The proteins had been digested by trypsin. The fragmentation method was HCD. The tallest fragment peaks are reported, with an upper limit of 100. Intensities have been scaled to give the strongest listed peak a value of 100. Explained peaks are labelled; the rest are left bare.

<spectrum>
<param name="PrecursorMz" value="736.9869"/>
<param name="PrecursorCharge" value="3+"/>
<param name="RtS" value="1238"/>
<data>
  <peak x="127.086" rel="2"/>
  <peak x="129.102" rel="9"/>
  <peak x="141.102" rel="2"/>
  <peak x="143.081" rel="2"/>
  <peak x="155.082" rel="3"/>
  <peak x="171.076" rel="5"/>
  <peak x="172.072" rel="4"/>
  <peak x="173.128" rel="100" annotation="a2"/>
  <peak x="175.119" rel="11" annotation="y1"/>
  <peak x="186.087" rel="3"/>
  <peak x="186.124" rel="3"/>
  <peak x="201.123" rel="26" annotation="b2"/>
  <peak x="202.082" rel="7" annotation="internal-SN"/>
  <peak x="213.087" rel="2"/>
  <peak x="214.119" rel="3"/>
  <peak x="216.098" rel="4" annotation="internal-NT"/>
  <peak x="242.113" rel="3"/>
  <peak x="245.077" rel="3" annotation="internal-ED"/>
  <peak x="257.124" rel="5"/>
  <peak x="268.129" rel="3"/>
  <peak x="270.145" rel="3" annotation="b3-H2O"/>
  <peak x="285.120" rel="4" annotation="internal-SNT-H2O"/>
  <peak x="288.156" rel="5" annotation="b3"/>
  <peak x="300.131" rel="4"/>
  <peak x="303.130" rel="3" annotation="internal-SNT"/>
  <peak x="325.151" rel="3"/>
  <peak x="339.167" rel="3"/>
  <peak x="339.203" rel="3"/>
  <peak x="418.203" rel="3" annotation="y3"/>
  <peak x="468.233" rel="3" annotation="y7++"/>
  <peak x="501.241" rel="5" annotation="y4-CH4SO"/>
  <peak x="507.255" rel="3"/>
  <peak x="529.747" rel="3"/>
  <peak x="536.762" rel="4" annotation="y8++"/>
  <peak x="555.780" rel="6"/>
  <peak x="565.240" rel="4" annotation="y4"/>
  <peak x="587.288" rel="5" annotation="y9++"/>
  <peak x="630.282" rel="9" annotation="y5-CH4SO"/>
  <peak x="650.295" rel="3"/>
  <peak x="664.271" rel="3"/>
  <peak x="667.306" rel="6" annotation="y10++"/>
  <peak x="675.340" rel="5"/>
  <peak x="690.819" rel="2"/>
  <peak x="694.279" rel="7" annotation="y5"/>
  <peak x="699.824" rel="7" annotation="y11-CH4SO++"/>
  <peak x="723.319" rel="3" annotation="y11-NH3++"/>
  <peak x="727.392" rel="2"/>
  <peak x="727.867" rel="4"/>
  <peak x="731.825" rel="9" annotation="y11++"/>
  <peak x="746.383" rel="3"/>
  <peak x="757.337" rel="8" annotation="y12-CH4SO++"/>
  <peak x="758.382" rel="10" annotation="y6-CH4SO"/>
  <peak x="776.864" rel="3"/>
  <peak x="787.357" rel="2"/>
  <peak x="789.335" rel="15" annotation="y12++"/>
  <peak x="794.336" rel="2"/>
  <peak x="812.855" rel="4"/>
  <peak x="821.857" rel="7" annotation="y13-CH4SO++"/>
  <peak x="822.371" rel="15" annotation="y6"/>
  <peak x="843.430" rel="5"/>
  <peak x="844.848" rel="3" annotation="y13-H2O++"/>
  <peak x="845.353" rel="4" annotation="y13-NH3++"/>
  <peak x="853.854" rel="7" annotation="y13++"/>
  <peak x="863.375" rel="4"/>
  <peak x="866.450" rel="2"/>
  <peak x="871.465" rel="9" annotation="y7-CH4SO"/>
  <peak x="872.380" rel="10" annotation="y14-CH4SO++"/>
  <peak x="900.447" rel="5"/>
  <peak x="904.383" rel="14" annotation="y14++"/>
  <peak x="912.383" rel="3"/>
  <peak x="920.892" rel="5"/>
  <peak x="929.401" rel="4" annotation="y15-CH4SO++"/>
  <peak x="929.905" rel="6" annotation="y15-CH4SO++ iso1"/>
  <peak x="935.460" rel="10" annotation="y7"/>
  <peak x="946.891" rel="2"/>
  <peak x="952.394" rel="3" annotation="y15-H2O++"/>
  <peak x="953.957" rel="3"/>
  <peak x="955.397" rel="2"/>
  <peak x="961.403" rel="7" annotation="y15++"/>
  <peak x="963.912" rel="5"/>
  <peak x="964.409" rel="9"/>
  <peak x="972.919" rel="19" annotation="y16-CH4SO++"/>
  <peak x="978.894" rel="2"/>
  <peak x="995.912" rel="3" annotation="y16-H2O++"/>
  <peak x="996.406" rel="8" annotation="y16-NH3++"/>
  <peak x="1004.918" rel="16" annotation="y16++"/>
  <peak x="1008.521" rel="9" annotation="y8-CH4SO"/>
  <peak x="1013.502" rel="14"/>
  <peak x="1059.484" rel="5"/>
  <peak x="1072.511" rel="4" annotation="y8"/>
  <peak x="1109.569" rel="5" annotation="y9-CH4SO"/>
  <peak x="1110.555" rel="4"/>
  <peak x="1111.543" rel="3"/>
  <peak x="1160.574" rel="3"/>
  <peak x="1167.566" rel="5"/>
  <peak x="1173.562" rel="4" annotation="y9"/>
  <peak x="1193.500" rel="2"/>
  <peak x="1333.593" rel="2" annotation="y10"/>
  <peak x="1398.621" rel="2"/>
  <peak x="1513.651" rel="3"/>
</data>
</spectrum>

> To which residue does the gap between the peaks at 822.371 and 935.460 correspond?
Gap 113.089: leucine or isoleucine (L/I), residue mass 113.084.

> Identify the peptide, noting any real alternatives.
SLSNTEDEC(+57.02)THLKEM(+15.99)NER, 99%

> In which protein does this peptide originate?
Sarcolemmal membrane-associated protein (SLMAP, Q14BN4), residues 278 to 295.

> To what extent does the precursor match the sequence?
Since the calculated m/z is 736.9880, the error works out to -1.6 ppm.

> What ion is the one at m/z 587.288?
That peak, m/z 587.288, is y9++: the last 9 residues (THLKEMNER), charge 2+.

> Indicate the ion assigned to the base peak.
m/z 173.128 is due to a2, that is, the first 2 residues (SL), charge 1+, minus CO.